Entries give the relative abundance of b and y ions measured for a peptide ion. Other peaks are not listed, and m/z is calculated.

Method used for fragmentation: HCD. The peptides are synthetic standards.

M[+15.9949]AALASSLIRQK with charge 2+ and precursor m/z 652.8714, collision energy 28
219.080 ... 768 b2, 290.117 ... 845 b3, 403.201 ... 384 b4, 431.272 ... 230 y3,
474.238 ... 230 b5, 508.317 ... 77 y9²⁺, 543.835 ... 307 y10²⁺, 544.357 ... 230 y4,
657.441 ... 154 y5, 744.473 ... 307 y6, 831.505 ... 845 y7, 902.542 ... 999 y8,
1015.626 ... 615 y9, 1086.663 ... 307 y10

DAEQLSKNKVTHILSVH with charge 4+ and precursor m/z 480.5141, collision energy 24
156.077 ... 307 y1, 187.071 ... 230 b2, 284.676 ... 77 y5²⁺, 454.933 ... 154 y12³⁺,
455.261 ... 307 y4, 492.628 ... 154 y13³⁺, 535.314 ... 230 y14³⁺, 578.328 ... 999 y15³⁺,
602.007 ... 154 y16³⁺, 676.352 ... 307 b12²⁺

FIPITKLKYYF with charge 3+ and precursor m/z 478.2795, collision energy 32
166.086 ... 909 y1, 261.160 ... 360 b2, 329.150 ... 509 y2, 481.771 ... 200 y7²⁺,
492.213 ... 70 y3, 538.313 ... 100 y8²⁺, 586.839 ... 949 y9²⁺, 620.308 ... 310 y4,
733.392 ... 300 y5, 861.487 ... 230 y6, 962.535 ... 999 y7, 1075.619 ... 170 y8

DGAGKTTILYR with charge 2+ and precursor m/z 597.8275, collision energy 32
173.056 ... 190 b2, 175.119 ... 130 y1, 244.093 ... 100 b3, 301.114 ... 40 b4,
338.182 ... 80 y2, 429.209 ... 40 b5, 447.774 ... 70 y7²⁺, 451.266 ... 140 y3,
476.285 ... 150 y8²⁺, 511.803 ... 80 y9²⁺, 530.257 ... 70 b6, 540.314 ... 350 y10²⁺,
564.350 ... 130 y4, 631.305 ... 20 b7, 665.398 ... 350 y5, 744.389 ... 20 b8,
766.446 ... 999 y6, 857.473 ... 20 b9, 894.541 ... 130 y7, 951.562 ... 260 y8,
1020.536 ... 10 b10, 1022.599 ... 30 y9

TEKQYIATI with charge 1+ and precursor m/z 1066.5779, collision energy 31
231.098 ... 90 b2, 359.193 ... 320 b3, 487.251 ... 999 b4, 650.314 ... 859 b5,
763.398 ... 769 b6, 834.436 ... 370 b7, 836.488 ... 170 y7, 935.483 ... 260 b8

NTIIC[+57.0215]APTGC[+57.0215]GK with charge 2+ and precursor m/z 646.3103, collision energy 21
204.134 ... 48 y2, 216.098 ... 333 b2, 329.182 ... 602 b3, 421.186 ... 32 y4,
425.681 ... 32 y8²⁺, 442.266 ... 301 b4, 482.223 ... 95 y9²⁺, 538.765 ... 238 y10²⁺,
589.289 ... 48 y11²⁺, 602.297 ... 79 b5, 619.287 ... 412 y6, 673.334 ... 79 b6,
690.324 ... 333 y7, 850.355 ... 951 y8, 963.439 ... 999 y9, 1076.523 ... 285 y10,
1088.486 ... 16 b10

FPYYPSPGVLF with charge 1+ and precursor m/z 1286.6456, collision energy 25
245.128 ... 30 b2, 408.192 ... 70 b3, 532.313 ... 529 y5, 571.255 ... 160 b4,
619.345 ... 30 y6, 668.308 ... 50 b5, 716.398 ... 999 y7, 755.340 ... 360 b6,
852.393 ... 20 b7, 879.461 ... 320 y8, 909.414 ... 40 b8, 1008.483 ... 340 b9,
1042.524 ... 60 y9, 1121.567 ... 350 b10, 1139.577 ... 70 y10

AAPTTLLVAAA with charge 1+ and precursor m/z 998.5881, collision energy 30
161.092 ... 30 y2, 240.134 ... 50 b3, 341.182 ... 60 b4, 442.230 ... 150 b5,
555.314 ... 759 b6, 668.398 ... 999 b7, 767.466 ... 719 b8, 838.503 ... 370 b9,
856.514 ... 50 y9, 909.540 ... 70 b10

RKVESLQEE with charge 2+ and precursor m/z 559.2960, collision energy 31
148.060 ... 776 y1, 277.103 ... 329 y2, 285.203 ... 47 b2, 357.219 ... 129 b6²⁺,
384.272 ... 141 b3, 405.162 ... 153 y3, 421.248 ... 470 b7²⁺, 485.769 ... 705 b8²⁺,
513.314 ... 294 b4, 600.346 ... 165 b5, 713.430 ... 717 b6, 841.489 ... 999 b7,
970.532 ... 153 b8

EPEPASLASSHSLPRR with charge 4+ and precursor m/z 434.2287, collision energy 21
227.103 ... 30 b2, 313.842 ... 20 y8³⁺, 337.521 ... 60 y9³⁺, 375.216 ... 80 y10³⁺,
383.228 ... 20 y6²⁺, 404.227 ... 120 y11³⁺, 426.744 ... 30 y7²⁺, 427.906 ... 120 y12³⁺,
460.257 ... 999 y13³⁺, 470.260 ... 170 y8²⁺, 503.271 ... 40 y14³⁺, 505.778 ... 330 y9²⁺,
562.320 ... 90 y10²⁺, 605.836 ... 130 y11²⁺, 611.267 ... 20 b6, 641.355 ... 80 y12²⁺